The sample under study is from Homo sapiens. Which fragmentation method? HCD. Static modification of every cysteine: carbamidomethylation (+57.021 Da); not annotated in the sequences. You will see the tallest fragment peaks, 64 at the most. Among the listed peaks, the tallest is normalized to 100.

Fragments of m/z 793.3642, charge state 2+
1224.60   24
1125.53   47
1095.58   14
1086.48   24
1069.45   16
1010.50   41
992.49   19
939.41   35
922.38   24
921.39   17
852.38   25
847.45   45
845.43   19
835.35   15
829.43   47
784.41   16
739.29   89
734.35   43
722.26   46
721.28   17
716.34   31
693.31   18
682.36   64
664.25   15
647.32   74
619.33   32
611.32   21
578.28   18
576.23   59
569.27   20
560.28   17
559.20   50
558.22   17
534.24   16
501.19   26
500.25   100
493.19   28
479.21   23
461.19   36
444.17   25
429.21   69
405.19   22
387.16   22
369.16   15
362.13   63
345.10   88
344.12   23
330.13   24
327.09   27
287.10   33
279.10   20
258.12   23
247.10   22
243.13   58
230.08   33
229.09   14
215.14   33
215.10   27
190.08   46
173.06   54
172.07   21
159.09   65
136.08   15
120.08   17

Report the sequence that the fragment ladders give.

The neutral mass of the precursor (m/z 793.3642, 2+) is 1584.714 Da.

From the C-terminus, the y series, with water plus one proton (19.018) as its origin:
y2 190.08: +171.06 = possibly G + N
y3 247.10: +57.02 = G
y4 362.13: +115.03 = D
y6 576.23: +214.10 = possibly D + V
y7 739.29: +163.06 = Y
y8 852.38: +113.09 = L/I
y9 939.41: +87.03 = S
y10 1086.48: +147.07 = F
From the last y ion to the whole peptide (MH+): 499.24 = an unresolved gap

b ladder from the N-terminus, baseline proton = 1.007:
b2 243.13: +242.12 = possibly E + L/I, or K + N
b3 429.21: +186.08 = W
b4 500.25: +71.04 = A
b5 647.32: +147.07 = F
b6 734.35: +87.03 = S
b8 1010.50: +276.15 = possibly L/I + Y
b9 1125.53: +115.03 = D
b10 1224.60: +99.07 = V

Partial sequence: [gap 242.12]WAFSLYDVDG[gap 171.06]. I and L are not distinguished.

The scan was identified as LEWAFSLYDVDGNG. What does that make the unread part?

Gap 242.12 -> LE (242.127)
Gap 171.06 -> NG (171.064)
Total: 1584.710 Da calculated, 1584.714 Da from the precursor.

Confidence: near certain
Assignments:
b4: 500.25
y7: 739.29
y4-NH3: 345.10
b5: 647.32
b3: 429.21
imm(W): 159.09
y4: 362.13
y6: 576.23
b2: 243.13
y2-NH3: 173.06
y6-NH3: 559.20
b7-H2O: 829.43
b9: 1125.53
y7-NH3: 722.26
y2: 190.08
b6: 734.35
b8: 1010.50
y9: 939.41
internal DGN: 287.10
a2: 215.14
y3-NH3: 230.08
a5: 619.33
b6-H2O: 716.34
internal YDVD: 493.19
internal DV: 215.10
y8: 852.38
y5-NH3: 444.17
y10: 1086.48
y9-NH3: 922.38
b10: 1224.60
internal DVD: 330.13
y4-H2O: 344.12
internal SLYD: 479.21
internal WA: 258.12
y3: 247.10
internal WAF: 405.19
y2-H2O: 172.07
internal YD: 279.10
b8-H2O: 992.49
y7-H2O: 721.28
y9-H2O: 921.39
imm(F): 120.08
y6-H2O: 558.22
internal EWAF: 534.24
y10-NH3: 1069.45
imm(Y): 136.08
y8-NH3: 835.35
y3-H2O: 229.09